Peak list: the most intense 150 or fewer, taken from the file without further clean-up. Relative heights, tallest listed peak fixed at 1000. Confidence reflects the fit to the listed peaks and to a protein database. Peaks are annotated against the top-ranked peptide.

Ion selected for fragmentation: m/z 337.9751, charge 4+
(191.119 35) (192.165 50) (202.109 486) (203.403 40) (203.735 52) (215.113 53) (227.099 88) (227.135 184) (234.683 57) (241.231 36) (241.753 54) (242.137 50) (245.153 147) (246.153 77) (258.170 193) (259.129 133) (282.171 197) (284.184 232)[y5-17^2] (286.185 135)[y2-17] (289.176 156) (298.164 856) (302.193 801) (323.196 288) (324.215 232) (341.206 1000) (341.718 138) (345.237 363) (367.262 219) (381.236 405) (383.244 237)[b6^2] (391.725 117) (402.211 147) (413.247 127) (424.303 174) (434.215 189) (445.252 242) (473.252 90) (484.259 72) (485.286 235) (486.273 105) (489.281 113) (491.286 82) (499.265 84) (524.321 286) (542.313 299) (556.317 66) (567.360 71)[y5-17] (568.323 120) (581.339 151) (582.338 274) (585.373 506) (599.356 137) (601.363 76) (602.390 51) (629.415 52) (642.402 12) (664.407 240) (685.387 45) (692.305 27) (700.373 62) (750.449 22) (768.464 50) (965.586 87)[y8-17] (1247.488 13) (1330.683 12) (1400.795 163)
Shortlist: {"LRPLERPALRK": "60%"}
Precursor neutral mass: 1347.871 Da

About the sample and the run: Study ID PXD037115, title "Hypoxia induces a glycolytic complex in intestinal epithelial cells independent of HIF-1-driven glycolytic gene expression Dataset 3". The sample was prepared from Homo sapiens. Experimental condition: strain: Caco-2; material: cells. Proteolysis was carried out with trypsin. Spectra were acquired on Q Exactive. These are deconvoluted peaks, so an ion of higher charge, the precursor included, can appear at its 1+ m/z.